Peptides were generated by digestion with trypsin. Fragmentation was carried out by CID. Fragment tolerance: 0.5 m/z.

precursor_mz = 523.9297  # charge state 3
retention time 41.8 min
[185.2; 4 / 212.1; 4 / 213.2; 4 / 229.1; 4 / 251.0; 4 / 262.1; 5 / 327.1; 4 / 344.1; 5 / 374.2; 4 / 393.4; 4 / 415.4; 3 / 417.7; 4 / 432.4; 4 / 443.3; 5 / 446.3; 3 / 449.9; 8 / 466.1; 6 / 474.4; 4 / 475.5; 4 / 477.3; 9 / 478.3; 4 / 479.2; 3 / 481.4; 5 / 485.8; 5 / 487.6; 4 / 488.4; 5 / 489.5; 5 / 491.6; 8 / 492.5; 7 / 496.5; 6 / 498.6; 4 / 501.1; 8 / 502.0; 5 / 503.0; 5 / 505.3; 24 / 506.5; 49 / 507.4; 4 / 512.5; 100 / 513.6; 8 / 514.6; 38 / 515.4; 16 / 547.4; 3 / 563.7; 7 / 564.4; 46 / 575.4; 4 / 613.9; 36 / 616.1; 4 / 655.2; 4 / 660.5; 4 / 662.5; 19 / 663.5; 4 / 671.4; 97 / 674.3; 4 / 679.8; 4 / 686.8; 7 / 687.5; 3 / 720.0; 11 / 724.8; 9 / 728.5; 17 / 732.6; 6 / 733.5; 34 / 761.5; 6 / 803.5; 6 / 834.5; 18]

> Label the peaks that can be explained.
575.4 is y5 | 662.5 is y6 | 761.5 is y7 | 449.9 is y8++ | 564.4 is y10++ | 613.9 is y11++ | 671.4 is y12++ | 728.5 is y13++ | 229.1 is b2 | 344.1 is b3 | 443.3 is b4 | 663.5 is y6 M+1

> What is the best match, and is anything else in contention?
NNDVTQHVSYVASK(+8.01) - very strong